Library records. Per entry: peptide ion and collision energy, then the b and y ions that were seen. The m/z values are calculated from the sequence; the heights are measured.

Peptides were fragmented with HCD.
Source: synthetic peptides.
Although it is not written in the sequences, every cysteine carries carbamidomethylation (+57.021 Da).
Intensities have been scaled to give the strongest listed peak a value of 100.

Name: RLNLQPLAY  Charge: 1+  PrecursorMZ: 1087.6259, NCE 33
182.081 : 4 y1
253.118 : 7 y2
270.192 : 20 b2
384.235 : 32 b3
463.255 : 82 y4
497.319 : 67 b4
591.314 : 20 y5
625.378 : 100 b5
835.515 : 27 b7
906.552 : 87 b8

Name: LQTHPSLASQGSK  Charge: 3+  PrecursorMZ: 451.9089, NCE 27
147.113 : 7 y1
234.145 : 3 y2
242.150 : 14 b2
291.166 : 9 y3
332.674 : 7 b6²⁺
343.198 : 3 b3
419.225 : 5 y4
437.735 : 35 y9²⁺
480.257 : 6 b4
506.257 : 33 y5
506.265 : 33 y10²⁺
556.788 : 29 y11²⁺
577.294 : 20 y6
620.818 : 22 y12²⁺
664.341 : 3 b6
690.378 : 16 y7
777.410 : 19 y8
777.425 : 19 b7
874.463 : 100 y9

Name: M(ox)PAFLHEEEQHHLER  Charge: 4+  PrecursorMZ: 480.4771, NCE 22
175.119 : 3 y1
277.656 : 16 y4²⁺
346.185 : 5 y5²⁺
357.176 : 8 b6²⁺
402.855 : 2 y9³⁺
410.215 : 8 y6²⁺
417.246 : 7 y3
421.697 : 2 b7²⁺
448.541 : 21 y10³⁺
455.868 : 6 b11³⁺
486.236 : 14 y11³⁺
501.554 : 6 b12³⁺
535.259 : 15 y12³⁺
539.249 : 9 b13³⁺
539.257 : 9 y8²⁺
550.740 : 2 b9²⁺
554.305 : 6 y4
558.938 : 42 y13³⁺
582.263 : 7 b14³⁺
591.289 : 100 y14³⁺
603.779 : 27 y9²⁺
614.769 : 2 b10²⁺
672.308 : 5 y10²⁺
683.298 : 2 b11²⁺
802.384 : 2 y12²⁺

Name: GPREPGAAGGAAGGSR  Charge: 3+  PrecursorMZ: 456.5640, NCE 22
288.148 : 12 y7²⁺
319.172 : 21 y3
333.172 : 15 b7²⁺
352.178 : 22 y9²⁺
368.690 : 37 b8²⁺
376.194 : 98 y4
397.201 : 36 b9²⁺
425.712 : 48 b10²⁺
447.231 : 100 y5
461.230 : 68 b11²⁺
496.749 : 14 b12²⁺
518.268 : 34 y6
575.290 : 42 y7
632.311 : 78 y8
703.348 : 24 y9
736.374 : 27 b8
793.395 : 18 b9

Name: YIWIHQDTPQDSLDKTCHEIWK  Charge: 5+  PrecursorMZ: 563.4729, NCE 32
147.113 : 50 y1
277.155 : 46 b2
333.192 : 66 y2
446.276 : 15 y3
472.903 : 12 y11³⁺
478.735 : 6 b7²⁺
529.259 : 7 b8²⁺
551.279 : 20 y8²⁺
575.319 : 17 y4
586.282 : 73 y14³⁺
608.793 : 39 y9²⁺
665.335 : 41 y10²⁺
708.851 : 61 y11²⁺
712.378 : 16 y5
713.377 : 13 b5
746.680 : 15 y18³⁺
747.013 : 14 b18³⁺
766.364 : 100 y12²⁺
830.393 : 19 y13²⁺
872.408 : 12 y6
878.920 : 37 y14²⁺
929.444 : 10 y15²⁺
973.456 : 21 y7
1057.510 : 11 b8

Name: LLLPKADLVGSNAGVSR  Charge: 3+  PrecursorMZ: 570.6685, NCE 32
175.119 : 6 y1
227.175 : 59 b2
262.151 : 11 y2
302.164 : 1 y6²⁺
340.259 : 7 b3
345.680 : 1 y7²⁺
361.219 : 8 y3
376.239 : 1 b7²⁺
418.241 : 57 y4
423.725 : 1 y9²⁺
432.781 : 1 b8²⁺
437.312 : 1 b4
482.315 : 1 b9²⁺
489.278 : 34 y5
510.826 : 1 b10²⁺
554.342 : 1 b11²⁺
603.321 : 26 y6
636.444 : 2 b6
637.347 : 7 y13²⁺
646.882 : 2 b13²⁺
685.873 : 34 y14²⁺
690.353 : 18 y7
742.415 : 21 y15²⁺
747.374 : 100 y8
751.471 : 15 b7
798.957 : 2 y16²⁺
846.443 : 14 y9
864.555 : 33 b8
959.527 : 5 y10
963.624 : 4 b9
1020.645 : 2 b10
1074.554 : 5 y11
1107.677 : 1 b11
1145.591 : 10 y12
1221.720 : 1 b12
1273.686 : 2 y13
1370.739 : 1 y14

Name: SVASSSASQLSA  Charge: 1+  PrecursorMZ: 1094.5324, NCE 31
187.108 : 58 b2
258.145 : 100 b3
345.177 : 80 b4
519.241 : 67 b6
590.278 : 48 b7
677.310 : 53 b8
805.369 : 55 b9
918.453 : 67 b10

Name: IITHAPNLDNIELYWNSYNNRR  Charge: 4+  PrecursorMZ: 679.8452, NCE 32
175.119 : 5 y1
187.107 : 1 y4³⁺
227.175 : 10 b2
328.223 : 1 b3
361.688 : 1 y5²⁺
374.211 : 4 b7²⁺
405.204 : 1 y6²⁺
424.867 : 1 y9³⁺
430.753 : 2 b8²⁺
462.226 : 7 y7²⁺
465.282 : 5 b4
488.267 : 5 b9²⁺
536.319 : 22 b5
543.271 : 1 y12³⁺
545.288 : 6 b10²⁺
555.265 : 20 y8²⁺
601.830 : 3 b11²⁺
636.797 : 35 y9²⁺
666.351 : 1 b12²⁺
693.339 : 57 y10²⁺
747.415 : 18 b7
751.366 : 1 y18³⁺
757.860 : 100 y11²⁺
814.402 : 19 y12²⁺
830.735 : 1 y20³⁺
860.499 : 5 b8
871.424 : 26 y13²⁺
928.937 : 12 y14²⁺
975.526 : 8 b9
985.479 : 2 y15²⁺
1042.501 : 1 y16²⁺
1089.569 : 15 b10
1091.027 : 6 y17²⁺
1109.524 : 1 y8
1126.546 : 3 y18²⁺

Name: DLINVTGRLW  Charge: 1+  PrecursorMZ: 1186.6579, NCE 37
205.097 : 11 y1
229.118 : 100 b2
318.181 : 23 y2
342.202 : 76 b3
456.245 : 53 b4
474.282 : 7 y3
531.304 : 18 y4
555.314 : 19 b5
632.352 : 15 y5
731.420 : 11 y6
845.463 : 10 y7
869.484 : 49 b8
982.568 : 12 b9
1071.631 : 95 y9